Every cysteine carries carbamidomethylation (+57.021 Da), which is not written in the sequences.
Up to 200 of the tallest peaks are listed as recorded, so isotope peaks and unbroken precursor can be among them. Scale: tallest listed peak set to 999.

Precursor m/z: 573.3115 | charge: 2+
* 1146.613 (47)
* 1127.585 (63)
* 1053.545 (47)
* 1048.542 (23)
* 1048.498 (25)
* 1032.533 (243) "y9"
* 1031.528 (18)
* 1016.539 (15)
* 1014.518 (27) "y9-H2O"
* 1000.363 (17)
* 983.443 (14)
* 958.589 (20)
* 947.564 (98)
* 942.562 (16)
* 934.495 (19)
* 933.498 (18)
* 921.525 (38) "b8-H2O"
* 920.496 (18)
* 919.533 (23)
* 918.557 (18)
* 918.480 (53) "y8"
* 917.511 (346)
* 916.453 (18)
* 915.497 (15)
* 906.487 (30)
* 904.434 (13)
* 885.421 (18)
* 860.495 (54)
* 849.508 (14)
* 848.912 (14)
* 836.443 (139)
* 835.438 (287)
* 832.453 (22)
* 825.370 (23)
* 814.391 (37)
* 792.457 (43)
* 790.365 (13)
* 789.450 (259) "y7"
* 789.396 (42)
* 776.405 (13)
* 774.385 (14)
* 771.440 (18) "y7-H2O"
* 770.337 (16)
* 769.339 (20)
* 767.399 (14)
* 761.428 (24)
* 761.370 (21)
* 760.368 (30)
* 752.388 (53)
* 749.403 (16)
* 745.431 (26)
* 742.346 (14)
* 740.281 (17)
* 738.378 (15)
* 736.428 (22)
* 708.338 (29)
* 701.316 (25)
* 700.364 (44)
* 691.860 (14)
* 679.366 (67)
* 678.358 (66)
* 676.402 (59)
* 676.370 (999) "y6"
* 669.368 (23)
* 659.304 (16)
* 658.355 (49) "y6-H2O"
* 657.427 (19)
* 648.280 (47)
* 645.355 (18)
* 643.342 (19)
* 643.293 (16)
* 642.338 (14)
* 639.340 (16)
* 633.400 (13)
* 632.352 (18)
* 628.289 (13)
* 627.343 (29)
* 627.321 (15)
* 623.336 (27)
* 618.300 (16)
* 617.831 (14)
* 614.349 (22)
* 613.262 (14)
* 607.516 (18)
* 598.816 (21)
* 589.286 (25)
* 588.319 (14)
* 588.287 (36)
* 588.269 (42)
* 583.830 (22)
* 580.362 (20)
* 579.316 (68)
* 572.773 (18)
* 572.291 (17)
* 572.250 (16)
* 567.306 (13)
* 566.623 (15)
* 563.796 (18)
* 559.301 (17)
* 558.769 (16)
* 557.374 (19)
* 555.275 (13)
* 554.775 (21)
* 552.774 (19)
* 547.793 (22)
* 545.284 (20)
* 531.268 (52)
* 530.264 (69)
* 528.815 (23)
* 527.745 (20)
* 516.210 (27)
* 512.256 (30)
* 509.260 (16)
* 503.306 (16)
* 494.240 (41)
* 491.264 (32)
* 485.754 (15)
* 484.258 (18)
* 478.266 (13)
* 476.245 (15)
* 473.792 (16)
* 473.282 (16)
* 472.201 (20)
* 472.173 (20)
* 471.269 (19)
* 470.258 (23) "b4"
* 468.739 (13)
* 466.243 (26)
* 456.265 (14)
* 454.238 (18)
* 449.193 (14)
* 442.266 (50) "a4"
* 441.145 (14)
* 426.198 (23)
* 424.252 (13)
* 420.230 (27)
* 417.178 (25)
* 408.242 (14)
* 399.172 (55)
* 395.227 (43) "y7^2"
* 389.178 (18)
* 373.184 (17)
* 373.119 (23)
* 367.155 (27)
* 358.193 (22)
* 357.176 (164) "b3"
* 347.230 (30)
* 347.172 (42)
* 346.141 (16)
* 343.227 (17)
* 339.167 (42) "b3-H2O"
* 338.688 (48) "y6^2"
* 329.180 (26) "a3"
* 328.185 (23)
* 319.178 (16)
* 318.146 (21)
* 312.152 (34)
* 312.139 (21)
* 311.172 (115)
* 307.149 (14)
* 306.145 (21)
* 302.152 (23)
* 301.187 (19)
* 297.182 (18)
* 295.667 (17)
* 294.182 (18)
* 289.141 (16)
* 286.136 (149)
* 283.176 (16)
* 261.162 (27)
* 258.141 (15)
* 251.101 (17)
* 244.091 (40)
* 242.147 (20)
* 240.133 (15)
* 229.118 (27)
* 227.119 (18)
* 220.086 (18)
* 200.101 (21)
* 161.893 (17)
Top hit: LNELEARIST
Reliability: probable
Other contenders: -
PTMs: none; Formula: C48H84N14O18; Mass error: -0.3 ppm

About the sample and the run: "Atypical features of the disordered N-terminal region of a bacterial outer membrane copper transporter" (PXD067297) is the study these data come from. The sample was obtained from Caulobacter vibrioides NA1000. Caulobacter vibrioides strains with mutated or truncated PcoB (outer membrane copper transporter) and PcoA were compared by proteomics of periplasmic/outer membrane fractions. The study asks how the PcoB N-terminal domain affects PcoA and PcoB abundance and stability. enzyme=trypsin. Tandem mass spectra were obtained on timsTOF Pro.